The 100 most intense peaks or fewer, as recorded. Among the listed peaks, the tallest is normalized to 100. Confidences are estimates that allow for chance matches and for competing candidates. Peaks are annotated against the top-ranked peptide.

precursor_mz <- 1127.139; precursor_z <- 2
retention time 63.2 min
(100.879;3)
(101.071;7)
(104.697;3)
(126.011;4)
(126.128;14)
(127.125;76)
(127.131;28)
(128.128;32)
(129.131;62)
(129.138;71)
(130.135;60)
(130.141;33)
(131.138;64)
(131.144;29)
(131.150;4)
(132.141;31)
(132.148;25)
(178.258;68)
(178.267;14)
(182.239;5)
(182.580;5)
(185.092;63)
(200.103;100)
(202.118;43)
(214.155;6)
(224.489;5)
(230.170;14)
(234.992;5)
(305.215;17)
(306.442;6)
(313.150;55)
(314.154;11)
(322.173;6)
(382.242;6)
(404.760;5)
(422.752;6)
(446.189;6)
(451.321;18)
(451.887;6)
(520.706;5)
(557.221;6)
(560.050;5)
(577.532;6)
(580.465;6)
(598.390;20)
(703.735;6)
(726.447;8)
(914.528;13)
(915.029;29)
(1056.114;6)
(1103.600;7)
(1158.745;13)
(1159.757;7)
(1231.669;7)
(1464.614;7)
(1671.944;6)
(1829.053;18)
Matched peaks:
reporter	127.13
reporter	129.14
reporter	131.14
b2	185.09
reporter	129.13
reporter	130.14
b3	313.15
reporter	130.14
reporter	128.13
reporter	132.14
reporter	131.14
reporter	127.13
reporter	132.15
y2	598.39
y1	451.32
tag ion	305.22
reporter	126.13
y10^2+	914.53
y4	1158.75
b3 13C	314.15
y3	726.45
imm Q	101.07
y4 13C	1159.76
int. PESDQ	557.22
reporter	131.15
Call: [Acetyl]-AAQIPESDQIK[TMTpro]QFK[TMTpro] 0.99
Modified residues: acetylation on the N-terminus, a TMTpro tag on K11 and a TMTpro tag on K14
Elemental formula: C89[13C]14H167N21[15N]4O30
Cleavages seen: 7 of 13
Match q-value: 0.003
Organism: Mus musculus
Observed mass: 2252.263 Da
Residues whose order the peaks leave open: A1-A2, P5-I10

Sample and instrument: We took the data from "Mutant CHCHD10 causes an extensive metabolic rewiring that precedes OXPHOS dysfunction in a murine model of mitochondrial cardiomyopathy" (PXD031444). Species: Mus musculus. Sample conditions: material: heart. Proteolysis was carried out with trypsin. Fragmentation was carried out by HCD, with Orbitrap Fusion Lumos as the instrument.